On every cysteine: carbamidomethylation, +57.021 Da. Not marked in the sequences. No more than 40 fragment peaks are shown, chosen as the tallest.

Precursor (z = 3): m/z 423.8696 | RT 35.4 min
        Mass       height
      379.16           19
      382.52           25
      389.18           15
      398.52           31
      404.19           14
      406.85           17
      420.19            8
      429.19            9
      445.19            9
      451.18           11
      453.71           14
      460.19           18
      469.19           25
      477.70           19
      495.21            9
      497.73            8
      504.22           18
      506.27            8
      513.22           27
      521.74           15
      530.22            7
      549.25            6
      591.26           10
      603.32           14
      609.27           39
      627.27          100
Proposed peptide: NIANMVPPFDK plus an aluminium ion in place of three protons (+23.958 Da), site not determined, low, 40%
Neutral mass: 1268.587 Da
Matched peaks: 420.19: y7-H2O^2, 429.19: y7^2, 477.70: y8-NH3^2, 513.22: y9-NH3^2, 521.74: y9^2, 530.22: y4, 609.27: y5-H2O, 627.27: y5

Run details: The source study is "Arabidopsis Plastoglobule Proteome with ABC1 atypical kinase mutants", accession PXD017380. This one is from Arabidopsis thaliana. Sample conditions: strain: Col-0; time: 2.5 weeks growth; medium: soil, 16 hour photoperiod. Cleavage enzyme: trypsin. Mass spectrometer used: Q Exactive.